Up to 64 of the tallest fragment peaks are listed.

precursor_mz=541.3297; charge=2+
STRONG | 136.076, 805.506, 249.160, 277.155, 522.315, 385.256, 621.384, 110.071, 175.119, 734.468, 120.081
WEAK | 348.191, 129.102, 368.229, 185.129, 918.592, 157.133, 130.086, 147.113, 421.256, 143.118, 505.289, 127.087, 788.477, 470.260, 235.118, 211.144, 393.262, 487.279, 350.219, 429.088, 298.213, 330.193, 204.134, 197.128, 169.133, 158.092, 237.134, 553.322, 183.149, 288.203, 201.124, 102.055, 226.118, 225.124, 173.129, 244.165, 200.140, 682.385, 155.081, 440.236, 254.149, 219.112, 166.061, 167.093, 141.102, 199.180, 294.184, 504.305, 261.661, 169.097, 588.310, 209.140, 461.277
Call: YLALVHPLR (prob. 0.50) / YLAIVHPLR (prob. 0.50)
Leucine and isoleucine cannot be told apart here.
Precursor neutral mass: 1080.645 Da
Identified fragments under the best match: {"175.119": "y1", "288.203": "y2", "385.256": "y3", "522.315": "y4", "261.661": "y4^2", "621.384": "y5", "734.468": "y6", "805.506": "y7", "918.592": "y8", "277.155": "b2", "348.191": "b3", "461.277": "b4", "158.092": "y1-17", "368.229": "y3-17", "504.305": "y4-18", "505.289": "y4-17", "788.477": "y7-17", "249.160": "a2", "157.133": "int. LA-28", "183.149": "int. PL-28", "185.129": "int. LA", "209.140": "int. VH-28", "211.144": "int. PL", "235.118": "int. HP", "237.134": "int. VH", "298.213": "int. LAL", "350.219": "int. LVH", "421.256": "int. ALVH", "110.071": "immonium H", "136.076": "immonium Y"}

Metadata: The biological material was derived from Homo sapiens. Sample details: clinical group: histologically normal; time: adult; material: platelets; extract: SDS-PAGE gel protein fractionation; method: gel fractionation, LTQ Orbitrap Velos; fraction: 26. Protein cleavage by trypsin. Note that fragmentation was by HCD.